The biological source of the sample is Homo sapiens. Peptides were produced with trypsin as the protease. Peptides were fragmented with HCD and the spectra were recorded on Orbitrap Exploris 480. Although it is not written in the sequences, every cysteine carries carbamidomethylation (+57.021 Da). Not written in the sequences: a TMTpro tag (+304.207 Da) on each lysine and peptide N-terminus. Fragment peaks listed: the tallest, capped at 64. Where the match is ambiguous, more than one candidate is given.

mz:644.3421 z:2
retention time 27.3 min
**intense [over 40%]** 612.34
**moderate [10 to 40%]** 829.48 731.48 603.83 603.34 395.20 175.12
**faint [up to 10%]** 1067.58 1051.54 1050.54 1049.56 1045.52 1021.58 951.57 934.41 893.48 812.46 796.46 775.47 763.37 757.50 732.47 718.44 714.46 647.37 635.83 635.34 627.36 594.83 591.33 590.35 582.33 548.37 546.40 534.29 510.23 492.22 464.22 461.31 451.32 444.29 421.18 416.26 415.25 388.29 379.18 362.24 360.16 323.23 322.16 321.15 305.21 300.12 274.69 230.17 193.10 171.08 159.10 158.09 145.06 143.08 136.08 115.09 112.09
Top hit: RLGM(ox)DGYR
Reliability: near certain
Modified residues: oxidation on M4; Formula: C48[13C]7H91N15[15N]2O16S; Monoisotopic mass: 1286.6726 Da; Error: -2.3 ppm; Share of listed intensity explained: 54%; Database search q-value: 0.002; Protein: Lysozyme C (LYZ, P61626); Residues: 32-39; Observed mass: 1286.670 Da; Order not fixed by the main ion series: L2-M4, G6-Y7
Peaks accounted for: 112.09 is immonium R-NH3 | 136.08 is immonium Y | 158.09 is y(1)-NH3 | 175.12 is y(1) | 305.21 is tag ion | 321.15 is y(2)-NH3 | 395.20 is y(3) | 461.31 is b(1) | 492.22 is y(4)-H2O | 510.23 is y(4) | 546.40 is a(2) | 612.34 is precursor-CH4SO++ | 635.34 is precursor-H2O++ | 635.83 is precursor-NH3++ | 714.46 is b(4)-CH4SO | 763.37 is y(7)-CH4SO | 829.48 is b(5)-CH4SO | 893.48 is b(5)